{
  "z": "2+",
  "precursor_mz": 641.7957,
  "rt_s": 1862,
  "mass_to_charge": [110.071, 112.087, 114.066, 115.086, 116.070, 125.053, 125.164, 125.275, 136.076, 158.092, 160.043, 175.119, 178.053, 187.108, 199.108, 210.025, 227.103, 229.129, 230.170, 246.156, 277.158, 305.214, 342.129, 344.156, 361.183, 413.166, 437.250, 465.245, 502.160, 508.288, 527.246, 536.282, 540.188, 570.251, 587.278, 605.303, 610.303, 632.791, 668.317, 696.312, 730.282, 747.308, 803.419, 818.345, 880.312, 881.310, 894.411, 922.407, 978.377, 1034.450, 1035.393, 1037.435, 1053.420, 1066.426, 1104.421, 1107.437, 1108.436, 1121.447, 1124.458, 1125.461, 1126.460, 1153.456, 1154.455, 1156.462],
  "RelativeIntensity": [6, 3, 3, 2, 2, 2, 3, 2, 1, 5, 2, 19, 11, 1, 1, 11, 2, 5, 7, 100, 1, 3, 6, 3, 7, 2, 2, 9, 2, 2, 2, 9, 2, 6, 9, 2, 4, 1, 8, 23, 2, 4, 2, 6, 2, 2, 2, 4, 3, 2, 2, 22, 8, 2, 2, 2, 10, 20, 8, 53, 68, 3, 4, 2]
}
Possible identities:
1. [TMTpro]-C[Carbamidomethyl]AC[Carbamidomethyl]PEDAR, 99%
Modifications: a TMTpro tag on the N-terminus, carbamidomethylation on C1 and carbamidomethylation on C3
Elemental formula: C44[13C]7H84N14[15N]2O18S2
Calculated monoisotopic mass: 1281.5766 Da
Precursor mass error: +0.2 ppm
Matched intensity: 51%
Backbone bonds with an ion: 6 of 7
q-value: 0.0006
Protein: F-box/LRR-repeat protein 8 (Fbxl8, Q8CIG9)
Residues: 226-233
Measured neutral mass: 1281.577 Da
Matched peaks: y1 at 175.119, y2 at 246.156, y3 at 361.183, y5 at 587.278, y6 at 747.308, y7 at 818.345, b1 at 465.245, b2 at 536.282, b3 at 696.312, b5 at 922.407, b6 at 1037.435, y1-17 at 158.092, y2-17 at 229.129, y3-17 at 344.156, y5-17 at 570.251, y6-17 at 730.282, a1 at 437.250, a2 at 508.288, a3 at 668.317, a5 at 894.411, p-18^2+ at 632.791, PE-28 internal at 199.108, PE internal at 227.103, PED internal at 342.129, PEDA internal at 413.166, C[Carbamidomethyl]PED internal at 502.160, Imm-R-17 at 112.087, whole tag at 305.214

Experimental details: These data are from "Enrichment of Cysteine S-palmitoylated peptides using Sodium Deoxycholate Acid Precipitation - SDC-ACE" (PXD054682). The study covers Acyrthosiphon pisum and Mus musculus. The study introduces SDC-ACE, an enrichment method for S-palmitoylated peptides based on their co-precipitation with sodium deoxycholate under acidic conditions. It is applied to mouse brain, to six mouse tissues compared by TMTpro labelling, and to brains of diabetic db/db mice versus wild type. Recorded for this sample: material: tissue membrane protein fraction (pooled TMT mix of six tissues); tmt channels: kidney, heart, brain, liver, brown adipose tissue, white adipose tissue (2 replicates each), tissue mixture; extract: SDC-ACE enriched de-palmitoylated peptides; method: TMTpro labelling, high pH RP fractionation, Orbitrap Exploris 480, HCD; fraction: high pH fraction 04. enzyme=trypsin. Fragmentation method: HCD.